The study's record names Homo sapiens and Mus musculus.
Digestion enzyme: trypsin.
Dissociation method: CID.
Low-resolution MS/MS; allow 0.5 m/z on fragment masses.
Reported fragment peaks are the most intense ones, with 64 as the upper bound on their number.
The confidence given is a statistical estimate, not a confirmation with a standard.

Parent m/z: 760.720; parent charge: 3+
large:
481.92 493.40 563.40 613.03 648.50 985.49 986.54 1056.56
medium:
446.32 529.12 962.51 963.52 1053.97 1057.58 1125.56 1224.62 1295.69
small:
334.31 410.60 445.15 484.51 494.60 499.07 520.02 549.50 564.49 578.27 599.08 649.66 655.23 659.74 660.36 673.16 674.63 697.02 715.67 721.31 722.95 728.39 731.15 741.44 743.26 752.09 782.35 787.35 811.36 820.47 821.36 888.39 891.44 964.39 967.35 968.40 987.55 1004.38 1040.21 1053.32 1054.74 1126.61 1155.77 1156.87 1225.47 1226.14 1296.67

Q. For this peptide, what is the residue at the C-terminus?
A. Arginine, written R.

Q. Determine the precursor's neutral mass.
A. The value is 2279.138 Da, the product of (m/z − 1.00728) and 3.

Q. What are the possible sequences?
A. [TMT6plex]-DFGGDVAAYVAPTNDLNGVR
Confidence in the match: 99%

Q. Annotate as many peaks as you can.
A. b10^2 at 613.03, y9 at 985.49, b9^2 at 563.40, b11^2 at 648.50, y10 at 1056.56, y9 M+1 at 986.54, b8^2 at 481.92, y9^2 at 493.40, b8 at 962.51, y10 M+1 at 1057.58, y10^2 at 529.12, b11 at 1295.69, b10 at 1224.62, b8 M+1 at 963.52, b9 at 1125.56, b11 M+1 at 1296.67, y11 at 1155.77, b6 at 820.47, b9 M+1 at 1126.61, y14^2 at 731.15, y11 M+1 at 1156.87, y7 at 787.35, b10 M+1 at 1225.47, b6 M+1 at 821.36